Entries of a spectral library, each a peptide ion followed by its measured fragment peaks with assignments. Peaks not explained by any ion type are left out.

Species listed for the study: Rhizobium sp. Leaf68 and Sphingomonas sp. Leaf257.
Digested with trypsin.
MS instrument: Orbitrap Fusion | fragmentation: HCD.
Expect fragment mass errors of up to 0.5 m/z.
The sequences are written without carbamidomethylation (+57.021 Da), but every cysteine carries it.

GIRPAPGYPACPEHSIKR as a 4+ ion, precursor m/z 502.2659
136.1/0.68 [Y immonium]  143.1/0.07 [a2]  175.1/0.15 [y1]  325.3/0.06 [b7 2+]  327.2/0.08 [b3]
399.1/0.42 [y10 3+]  406.8/0.08 [b8 2+]  416.3/0.05 [y3]  433.9/0.31 [y7 2+]  495.3/0.20 [b5]
513.9/0.40 [y8 2+]  549.4/0.25 [y9 2+]  598.0/1.00 [y10 2+]  640.4/0.15 [y5]  649.4/0.68 [b7]
650.4/0.20 [b7 iso1]  784.5/0.17 [a8]  812.5/0.19 [b8]  813.5/0.09 [b8 iso1]  866.5/0.41 [y7]
867.5/0.17 [y7 iso1]
Posterior probability: 99%

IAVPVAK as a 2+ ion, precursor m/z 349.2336
129.1/0.53 [y1-H2O]  147.1/0.20 [y1]  157.1/0.51 [a2]  185.1/0.49 [b2]  200.1/0.14 [y2-H2O]
218.2/0.60 [y2]  317.3/0.12 [y3]  414.3/1.00 [y4]  415.3/0.10 [y4 iso1]  513.3/0.17 [y5]
584.5/0.18 [y6]
Posterior probability: 99%